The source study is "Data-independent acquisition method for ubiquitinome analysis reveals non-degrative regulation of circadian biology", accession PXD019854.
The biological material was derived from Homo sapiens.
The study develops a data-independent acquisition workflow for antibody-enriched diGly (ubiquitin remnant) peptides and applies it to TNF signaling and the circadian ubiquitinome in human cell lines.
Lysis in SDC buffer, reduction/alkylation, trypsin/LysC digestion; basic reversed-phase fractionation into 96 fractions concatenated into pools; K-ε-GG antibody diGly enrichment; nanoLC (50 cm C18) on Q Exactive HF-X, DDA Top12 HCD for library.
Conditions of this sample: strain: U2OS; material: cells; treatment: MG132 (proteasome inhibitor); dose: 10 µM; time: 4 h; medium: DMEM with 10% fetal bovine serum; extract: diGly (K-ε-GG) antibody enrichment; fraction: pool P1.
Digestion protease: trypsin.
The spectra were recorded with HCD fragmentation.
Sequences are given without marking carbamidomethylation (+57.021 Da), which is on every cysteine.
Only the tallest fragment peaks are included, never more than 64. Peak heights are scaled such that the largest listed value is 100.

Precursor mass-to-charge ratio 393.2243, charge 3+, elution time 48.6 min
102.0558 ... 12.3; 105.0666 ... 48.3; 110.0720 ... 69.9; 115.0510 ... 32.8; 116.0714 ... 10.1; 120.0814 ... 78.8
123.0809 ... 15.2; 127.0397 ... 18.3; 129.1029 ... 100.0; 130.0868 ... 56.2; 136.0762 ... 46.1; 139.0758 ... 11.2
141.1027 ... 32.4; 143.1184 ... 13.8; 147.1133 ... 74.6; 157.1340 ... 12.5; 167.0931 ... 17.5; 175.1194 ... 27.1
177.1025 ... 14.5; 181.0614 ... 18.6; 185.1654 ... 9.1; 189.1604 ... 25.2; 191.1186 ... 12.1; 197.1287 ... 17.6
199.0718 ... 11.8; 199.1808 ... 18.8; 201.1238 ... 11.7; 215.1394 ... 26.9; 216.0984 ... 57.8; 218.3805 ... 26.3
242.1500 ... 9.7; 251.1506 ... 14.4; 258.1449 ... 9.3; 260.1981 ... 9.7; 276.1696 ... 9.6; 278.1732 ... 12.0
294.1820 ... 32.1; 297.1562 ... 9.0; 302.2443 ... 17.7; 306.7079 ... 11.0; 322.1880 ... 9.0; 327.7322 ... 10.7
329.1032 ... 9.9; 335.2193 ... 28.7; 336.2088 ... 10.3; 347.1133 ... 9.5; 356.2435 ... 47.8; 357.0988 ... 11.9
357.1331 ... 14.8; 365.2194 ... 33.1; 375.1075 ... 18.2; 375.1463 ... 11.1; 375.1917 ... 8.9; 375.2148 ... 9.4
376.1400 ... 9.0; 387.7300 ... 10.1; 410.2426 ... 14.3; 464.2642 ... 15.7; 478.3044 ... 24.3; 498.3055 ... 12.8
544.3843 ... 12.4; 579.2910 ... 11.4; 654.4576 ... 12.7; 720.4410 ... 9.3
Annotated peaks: 147.1133: y1, 294.1820: y2, 365.2194: y3, 478.3044: y4, 720.4410: y5, 216.0984: b2, 129.1029: y1-H2O, 130.0868: y1-NH3, 276.1696: y2-H2O, 199.0718: b2-NH3, 102.0558: imm E, 120.0814: imm F
Putative IDs:
1. SQLEK[GG]LAFK	99%
PTMs: a diglycine remnant of ubiquitin on K5; Monoisotopic mass: 1176.6503 Da; Explained intensity: 35%; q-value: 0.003; From protein: Cytochrome b5 reductase 4 (CYB5R4, Q7L1T6); Residues: 438-446; Order not fixed by the main ion series: S1-Q2, L3-E4